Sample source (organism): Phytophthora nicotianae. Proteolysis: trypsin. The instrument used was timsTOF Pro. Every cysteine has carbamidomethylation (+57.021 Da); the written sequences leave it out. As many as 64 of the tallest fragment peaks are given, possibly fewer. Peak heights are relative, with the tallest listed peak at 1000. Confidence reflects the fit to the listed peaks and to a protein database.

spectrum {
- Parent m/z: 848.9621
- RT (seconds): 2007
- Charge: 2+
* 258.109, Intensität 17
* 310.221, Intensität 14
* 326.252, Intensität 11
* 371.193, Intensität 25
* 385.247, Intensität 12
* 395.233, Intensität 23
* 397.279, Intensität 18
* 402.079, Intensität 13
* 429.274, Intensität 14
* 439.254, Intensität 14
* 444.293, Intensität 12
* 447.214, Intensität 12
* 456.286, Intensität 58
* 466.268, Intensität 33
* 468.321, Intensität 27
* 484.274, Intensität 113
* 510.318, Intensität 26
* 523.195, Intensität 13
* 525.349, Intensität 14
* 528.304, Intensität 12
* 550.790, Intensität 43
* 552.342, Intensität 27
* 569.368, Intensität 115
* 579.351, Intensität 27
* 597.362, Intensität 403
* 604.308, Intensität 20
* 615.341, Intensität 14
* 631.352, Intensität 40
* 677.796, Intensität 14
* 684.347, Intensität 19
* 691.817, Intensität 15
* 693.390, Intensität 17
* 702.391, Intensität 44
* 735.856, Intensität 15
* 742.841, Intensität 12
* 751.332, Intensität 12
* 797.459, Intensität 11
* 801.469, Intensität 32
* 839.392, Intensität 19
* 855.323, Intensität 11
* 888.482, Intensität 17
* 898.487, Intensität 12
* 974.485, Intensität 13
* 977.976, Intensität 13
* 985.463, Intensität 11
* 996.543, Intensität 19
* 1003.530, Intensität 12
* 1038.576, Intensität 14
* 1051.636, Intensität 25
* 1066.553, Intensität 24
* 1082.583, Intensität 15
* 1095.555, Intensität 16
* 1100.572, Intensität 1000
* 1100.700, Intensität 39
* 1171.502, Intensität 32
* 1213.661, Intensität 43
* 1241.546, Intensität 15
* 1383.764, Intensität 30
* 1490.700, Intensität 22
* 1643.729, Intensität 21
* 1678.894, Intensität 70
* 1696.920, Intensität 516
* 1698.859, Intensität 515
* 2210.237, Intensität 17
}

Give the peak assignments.
631.352 [y6], 702.391 [y7 +A], 801.469 [y8 +V], 888.482 [y9 +S], 1003.530 [y10 +D], 1100.572 [y11 +P], 550.790 [y11^2], 1213.661 [y12 +I], 1383.764 [y14 +GL], 371.193 [b4], 484.274 [b5 +L], 597.362 [b6 +I], 466.268 [b5-H2O], 579.351 [b6-H2O], 456.286 [a5], 569.368 [a6], 1696.920 [p], 258.109 [int. AEG], 439.254 [int. LIPD]

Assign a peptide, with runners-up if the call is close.
1. LAEGLIPDSVAGSLAQR, secure

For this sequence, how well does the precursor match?
Error -3.5 ppm vs. calculated m/z 848.9651.

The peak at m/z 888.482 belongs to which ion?
m/z 888.482 is identified as y9, representing the last 9 residues (SVAGSLAQR), charge 1+.